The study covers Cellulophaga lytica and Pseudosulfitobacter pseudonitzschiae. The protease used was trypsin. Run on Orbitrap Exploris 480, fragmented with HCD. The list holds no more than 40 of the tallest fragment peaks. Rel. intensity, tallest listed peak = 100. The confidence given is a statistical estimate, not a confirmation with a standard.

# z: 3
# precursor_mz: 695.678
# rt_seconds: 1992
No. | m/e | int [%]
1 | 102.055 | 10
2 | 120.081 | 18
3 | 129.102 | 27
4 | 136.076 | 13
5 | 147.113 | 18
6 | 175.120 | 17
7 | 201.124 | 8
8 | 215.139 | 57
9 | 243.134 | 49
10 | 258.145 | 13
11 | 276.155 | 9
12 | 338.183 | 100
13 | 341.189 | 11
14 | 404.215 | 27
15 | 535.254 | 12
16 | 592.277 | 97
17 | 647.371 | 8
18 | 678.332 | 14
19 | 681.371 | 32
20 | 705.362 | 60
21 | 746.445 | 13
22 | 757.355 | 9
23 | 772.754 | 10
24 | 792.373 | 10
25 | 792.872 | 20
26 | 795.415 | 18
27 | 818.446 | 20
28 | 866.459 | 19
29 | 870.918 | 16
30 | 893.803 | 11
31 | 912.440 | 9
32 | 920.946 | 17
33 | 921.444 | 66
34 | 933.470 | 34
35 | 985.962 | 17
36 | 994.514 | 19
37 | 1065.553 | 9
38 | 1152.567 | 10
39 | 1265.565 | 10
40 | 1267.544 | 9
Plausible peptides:
* NGYGNISNLSAGAANPYFVR 90%
Calculated mass: 2084.0076 Da
Matched intensity: 17%
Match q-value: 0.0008
Protein match: Lipolytic protein G-D-S-L family (Celly_1046, F0RES0)
Location: 160-179
Protein's organism: Cellulophaga lytica
Termini: one end was not made by the enzyme
Residues the ladder does not order: N1-L9, G12-A13, P16-V19
Matched peaks:
ion	m/z
y1	175.12
y5	681.37
y5++	341.19
y6	795.42
y7	866.46
y9	994.51
y10	1065.55
y11	1152.57
imm(F)	120.08
imm(Y)	136.08